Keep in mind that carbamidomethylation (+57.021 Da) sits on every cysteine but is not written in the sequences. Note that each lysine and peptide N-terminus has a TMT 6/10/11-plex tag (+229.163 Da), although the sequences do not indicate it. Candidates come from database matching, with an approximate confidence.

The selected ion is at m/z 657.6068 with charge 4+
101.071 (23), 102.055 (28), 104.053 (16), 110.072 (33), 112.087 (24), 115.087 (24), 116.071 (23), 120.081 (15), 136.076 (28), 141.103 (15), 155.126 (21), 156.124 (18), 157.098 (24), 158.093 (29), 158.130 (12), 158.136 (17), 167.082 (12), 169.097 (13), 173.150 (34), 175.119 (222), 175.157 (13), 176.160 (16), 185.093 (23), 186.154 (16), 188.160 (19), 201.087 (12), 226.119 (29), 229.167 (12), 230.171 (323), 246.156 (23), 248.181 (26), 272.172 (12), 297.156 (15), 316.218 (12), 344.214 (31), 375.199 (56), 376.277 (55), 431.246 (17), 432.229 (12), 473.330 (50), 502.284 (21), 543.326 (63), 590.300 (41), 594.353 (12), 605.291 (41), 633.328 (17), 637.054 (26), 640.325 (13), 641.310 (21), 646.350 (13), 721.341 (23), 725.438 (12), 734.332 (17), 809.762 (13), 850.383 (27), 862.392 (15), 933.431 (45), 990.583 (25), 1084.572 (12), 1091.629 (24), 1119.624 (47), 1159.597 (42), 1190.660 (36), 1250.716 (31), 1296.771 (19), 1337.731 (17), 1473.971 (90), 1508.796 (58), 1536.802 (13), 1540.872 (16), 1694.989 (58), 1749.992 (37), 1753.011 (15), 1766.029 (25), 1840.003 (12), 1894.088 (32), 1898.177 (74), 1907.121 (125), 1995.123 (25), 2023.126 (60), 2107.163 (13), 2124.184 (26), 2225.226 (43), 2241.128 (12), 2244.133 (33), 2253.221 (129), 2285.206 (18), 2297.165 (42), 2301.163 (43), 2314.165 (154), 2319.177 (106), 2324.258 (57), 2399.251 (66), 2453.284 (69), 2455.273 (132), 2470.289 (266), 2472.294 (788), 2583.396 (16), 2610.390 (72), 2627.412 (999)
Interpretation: NSAMKEAFKAQETEAER
Match probability: 99%
Alternative assignments: none in contention
Theoretical neutral mass: 2626.3993 Da
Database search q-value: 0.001
Taxon: Homo sapiens
Annotated peaks: 101.071 (immonium Q) | 102.055 (immonium E) | 104.053 (immonium M) | 112.087 (immonium R-NH3) | 120.081 (immonium F) | 158.093 (y1-NH3) | 175.119 (y1) | 230.171 (intact tag) | 316.218 (a1) | 344.214 (b1) | 375.199 (y3) | 431.246 (b2) | 502.284 (b3) | 605.291 (y5) | 633.328 (b4) | 734.332 (y6) | 862.392 (y7) | 933.431 (y8) | 990.583 (b5) | 1091.629 (a6) | 1119.624 (b6) | 1190.660 (b7) | 1337.731 (b8) | 1508.796 (y11) | 1694.989 (b9) | 1766.029 (b10) | 1894.088 (b11) | 1995.123 (a12) | 2023.126 (b12) | 2107.163 (b13-NH3) | 2124.184 (b13) | 2225.226 (a14) | 2253.221 (b14) | 2324.258 (b15) | 2453.284 (b16) | 2627.412 (precursor)

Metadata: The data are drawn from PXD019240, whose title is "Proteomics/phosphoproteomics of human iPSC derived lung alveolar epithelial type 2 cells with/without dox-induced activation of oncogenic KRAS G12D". The sample was prepared from Homo sapiens. Digestion protease: trypsin. Spectra were acquired on Q Exactive HF-X. Fragment peaks have been charge-reduced to 1+ wherever their charge could be determined.